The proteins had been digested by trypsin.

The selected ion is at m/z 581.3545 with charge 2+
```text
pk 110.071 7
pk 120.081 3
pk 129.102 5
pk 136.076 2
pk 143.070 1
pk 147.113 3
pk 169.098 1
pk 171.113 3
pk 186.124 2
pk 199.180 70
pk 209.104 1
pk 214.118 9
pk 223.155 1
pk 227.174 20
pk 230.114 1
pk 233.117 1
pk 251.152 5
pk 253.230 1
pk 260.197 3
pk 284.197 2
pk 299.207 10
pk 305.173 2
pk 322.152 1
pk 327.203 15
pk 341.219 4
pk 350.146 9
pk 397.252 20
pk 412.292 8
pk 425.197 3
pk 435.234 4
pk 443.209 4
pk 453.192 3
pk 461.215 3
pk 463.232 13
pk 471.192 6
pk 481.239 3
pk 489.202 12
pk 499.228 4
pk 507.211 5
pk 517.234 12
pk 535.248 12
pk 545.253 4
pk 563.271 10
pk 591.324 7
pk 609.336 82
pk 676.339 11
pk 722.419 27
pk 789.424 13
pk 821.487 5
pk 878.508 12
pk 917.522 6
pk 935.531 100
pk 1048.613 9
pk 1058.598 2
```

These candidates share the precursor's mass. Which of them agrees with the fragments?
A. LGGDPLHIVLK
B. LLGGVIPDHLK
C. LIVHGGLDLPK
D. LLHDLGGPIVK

Answer: B (LLGGVIPDHLK).

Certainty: very strong, 99%
Fragment assignments: 110.071 [immonium H], 129.102 [y(1)-18], 147.113 [y(1)], 171.113 [int. LG], 199.180 [a(2)], 214.118 [int. GGV], 223.155 [int. HL-28], 227.174 [b(2)], 251.152 [int. HL], 260.197 [y(2)], 284.197 [b(3)], 305.173 [y(5)(2+)], 327.203 [int. LGGV], 341.219 [b(4)], 350.146 [int. PDH], 397.252 [y(3)], 463.232 [int. IPDH], 591.324 [y(5)-18], 609.336 [y(5)], 722.419 [y(6)], 821.487 [y(7)], 878.508 [y(8)], 917.522 [y(9)-18], 935.531 [y(9)], 1048.613 [y(10)]